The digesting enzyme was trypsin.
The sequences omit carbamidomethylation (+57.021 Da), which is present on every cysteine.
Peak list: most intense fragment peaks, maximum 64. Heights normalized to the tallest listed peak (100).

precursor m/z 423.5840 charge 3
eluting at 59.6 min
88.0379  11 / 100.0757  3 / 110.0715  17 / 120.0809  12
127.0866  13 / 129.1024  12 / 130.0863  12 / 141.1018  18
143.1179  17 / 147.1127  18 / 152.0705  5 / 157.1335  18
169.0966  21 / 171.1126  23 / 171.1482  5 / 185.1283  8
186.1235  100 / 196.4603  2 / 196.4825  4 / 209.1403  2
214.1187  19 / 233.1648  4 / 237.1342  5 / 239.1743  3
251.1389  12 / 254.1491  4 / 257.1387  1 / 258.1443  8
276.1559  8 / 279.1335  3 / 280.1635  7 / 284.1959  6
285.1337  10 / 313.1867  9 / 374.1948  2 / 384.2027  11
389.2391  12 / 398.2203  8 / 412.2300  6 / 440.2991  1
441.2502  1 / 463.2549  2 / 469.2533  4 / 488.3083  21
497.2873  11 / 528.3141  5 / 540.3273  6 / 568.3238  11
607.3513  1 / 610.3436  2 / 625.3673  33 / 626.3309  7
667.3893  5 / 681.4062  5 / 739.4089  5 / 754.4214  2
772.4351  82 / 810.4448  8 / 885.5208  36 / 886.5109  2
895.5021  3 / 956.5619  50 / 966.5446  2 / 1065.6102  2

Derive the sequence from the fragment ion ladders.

The precursor, m/z 423.5840 with charge state 3+, has neutral mass 1267.730 Da.

In the y series, reading runs from the C-terminus and begins at water plus a proton (19.018):
y1 147.1127: +128.0949 = K
y2 276.1559: +129.0432 = E
y3 389.2391: +113.0832 = L/I
y4 488.3083: +99.0692 = V
y5 625.3673: +137.0590 = H
y6 772.4351: +147.0678 = F
y7 885.5208: +113.0857 = L/I
y8 956.5619: +71.0411 = A
From the end of the y ladder to the whole peptide (MH+): 312.18 = an unread stretch

b series, read from the N-terminus, beginning at a proton (1.007):
b2 214.1187: +213.1114 = perhaps G + R, or N + V (order unknown)
b3 313.1867: +99.0680 = V

Together the steps give (213.1114 Da)VALFHVLEK, with each open stretch written as its mass. Leu and Ile weigh the same, so both are written L.

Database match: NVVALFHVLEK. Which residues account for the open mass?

213.1114 Da is NV, whose residues add up to 213.111.
Its calculated mass is 1267.729 Da, and the precursor gives 1267.730.

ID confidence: 99%
Labelled peaks: 186.12 [a(2)], 772.44 [y(6)], 956.56 [y(8)], 885.52 [y(7)], 625.37 [y(5)], 171.11 [int. VA], 488.31 [y(4)], 214.12 [b(2)], 147.11 [y(1)], 157.13 [int. AL-CO], 143.12 [int. VA-CO], 110.07 [imm. H], 389.24 [y(3)], 129.10 [y(1)-H2O], 120.08 [imm. F], 130.09 [y(1)-NH3], 384.20 [int. FHV], 497.29 [int. LFHV], 285.13 [int. FH], 313.19 [b(3)], 185.13 [int. AL], 398.22 [int. LFH], 258.14 [y(2)-H2O], 276.16 [y(2)], 284.20 [int. VAL], 528.31 [y(9)++], 237.13 [int. HV], 469.25 [int. ALFH], 209.14 [int. HV-CO], 754.42 [y(6)-H2O], 607.35 [y(5)-H2O], 257.14 [int. FH-CO]